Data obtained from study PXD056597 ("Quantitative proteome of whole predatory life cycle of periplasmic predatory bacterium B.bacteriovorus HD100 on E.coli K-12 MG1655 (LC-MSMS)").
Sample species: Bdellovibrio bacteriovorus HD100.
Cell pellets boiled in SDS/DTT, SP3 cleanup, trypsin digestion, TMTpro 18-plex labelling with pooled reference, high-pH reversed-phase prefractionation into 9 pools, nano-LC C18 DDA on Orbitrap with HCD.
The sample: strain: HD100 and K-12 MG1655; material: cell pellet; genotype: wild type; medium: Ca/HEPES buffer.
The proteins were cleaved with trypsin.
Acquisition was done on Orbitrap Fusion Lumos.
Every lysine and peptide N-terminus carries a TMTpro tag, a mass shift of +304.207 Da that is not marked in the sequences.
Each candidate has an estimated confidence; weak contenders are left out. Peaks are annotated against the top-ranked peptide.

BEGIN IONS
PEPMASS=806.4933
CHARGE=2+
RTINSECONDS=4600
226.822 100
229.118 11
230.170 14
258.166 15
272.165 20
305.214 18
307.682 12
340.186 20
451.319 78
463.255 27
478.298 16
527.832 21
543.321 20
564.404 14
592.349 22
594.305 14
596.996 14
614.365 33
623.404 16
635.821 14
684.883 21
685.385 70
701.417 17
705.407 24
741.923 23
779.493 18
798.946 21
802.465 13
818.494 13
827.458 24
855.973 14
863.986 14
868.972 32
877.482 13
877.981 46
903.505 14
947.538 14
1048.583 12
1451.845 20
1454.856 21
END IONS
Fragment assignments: y1+ (451.319), y2+ (564.404), b4+ (705.407), b5+ (818.494), b6+ (947.538), b7+ (1048.583), intact tag (305.214)
Interpretation: SAELLETLK (prob. 99%)
PTMs: only the fixed ones
Calculated mass: 1610.9740 Da
Error: -1.2 ppm
Matched intensity: 18%
Backbone bonds with an ion: 5 of 8
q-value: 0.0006
Source protein: Isoleucine--tRNA ligase (ileS, Q6MKX0)
Observed mass: 1610.972 Da
Stretches of unproven order: S1-L4